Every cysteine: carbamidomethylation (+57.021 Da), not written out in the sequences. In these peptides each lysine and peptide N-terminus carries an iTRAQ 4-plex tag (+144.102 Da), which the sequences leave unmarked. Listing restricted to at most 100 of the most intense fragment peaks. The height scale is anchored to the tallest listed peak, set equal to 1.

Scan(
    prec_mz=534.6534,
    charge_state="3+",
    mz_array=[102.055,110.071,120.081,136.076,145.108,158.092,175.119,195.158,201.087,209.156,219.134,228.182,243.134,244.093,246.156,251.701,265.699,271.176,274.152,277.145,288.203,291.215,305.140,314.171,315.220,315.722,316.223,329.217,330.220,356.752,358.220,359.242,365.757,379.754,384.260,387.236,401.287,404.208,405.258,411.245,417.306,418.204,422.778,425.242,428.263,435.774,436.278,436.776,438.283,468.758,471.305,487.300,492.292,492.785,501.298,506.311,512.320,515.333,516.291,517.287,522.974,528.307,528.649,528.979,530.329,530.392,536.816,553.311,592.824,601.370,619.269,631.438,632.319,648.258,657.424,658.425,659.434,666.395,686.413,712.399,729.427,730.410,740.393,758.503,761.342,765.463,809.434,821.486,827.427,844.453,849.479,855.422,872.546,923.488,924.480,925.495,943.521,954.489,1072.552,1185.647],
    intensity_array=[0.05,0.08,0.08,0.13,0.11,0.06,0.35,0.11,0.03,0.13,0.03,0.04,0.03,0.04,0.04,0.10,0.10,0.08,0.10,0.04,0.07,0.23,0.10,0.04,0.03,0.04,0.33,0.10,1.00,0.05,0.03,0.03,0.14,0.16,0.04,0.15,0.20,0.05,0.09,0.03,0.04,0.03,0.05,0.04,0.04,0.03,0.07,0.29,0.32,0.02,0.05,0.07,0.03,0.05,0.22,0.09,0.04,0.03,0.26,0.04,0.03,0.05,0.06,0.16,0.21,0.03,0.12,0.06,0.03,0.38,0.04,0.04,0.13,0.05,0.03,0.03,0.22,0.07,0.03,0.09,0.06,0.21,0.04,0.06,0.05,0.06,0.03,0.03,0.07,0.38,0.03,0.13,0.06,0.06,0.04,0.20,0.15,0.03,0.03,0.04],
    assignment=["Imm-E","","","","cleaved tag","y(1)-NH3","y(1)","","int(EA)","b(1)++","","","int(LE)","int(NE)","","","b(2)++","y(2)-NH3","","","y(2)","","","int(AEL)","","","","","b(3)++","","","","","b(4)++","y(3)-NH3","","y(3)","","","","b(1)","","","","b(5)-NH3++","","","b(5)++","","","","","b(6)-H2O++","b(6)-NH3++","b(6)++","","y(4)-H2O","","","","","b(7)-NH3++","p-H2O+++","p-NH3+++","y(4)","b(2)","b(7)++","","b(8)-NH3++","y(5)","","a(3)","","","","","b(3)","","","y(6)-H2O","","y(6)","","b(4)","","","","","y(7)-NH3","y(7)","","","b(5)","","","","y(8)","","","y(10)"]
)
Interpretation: KLEVNEAELLR
Confidence: 99%
Next best: none
Modifications: only the fixed ones | Formula: C65[13C]6H124N18[15N]2O21 | Monoisotopic mass: 1600.9392 Da | Mass error: -0.5 ppm | Share of listed intensity explained: 55% | Backbone bonds with an ion: 10 of 10 | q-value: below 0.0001 | From protein: Caveolae-associated protein 1 (Cavin1, O54724) | Residues: 139-149 | Taxon: Mus musculus

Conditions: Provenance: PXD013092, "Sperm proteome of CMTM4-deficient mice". The specimen is from Mus musculus. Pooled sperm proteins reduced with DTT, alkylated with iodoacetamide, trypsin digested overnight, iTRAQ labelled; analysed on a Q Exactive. Sample conditions: material: sperm; itraq mix: Cmtm4 knockout and wild type. Enzymatic digestion was performed using trypsin. Instrument of acquisition: Q Exactive.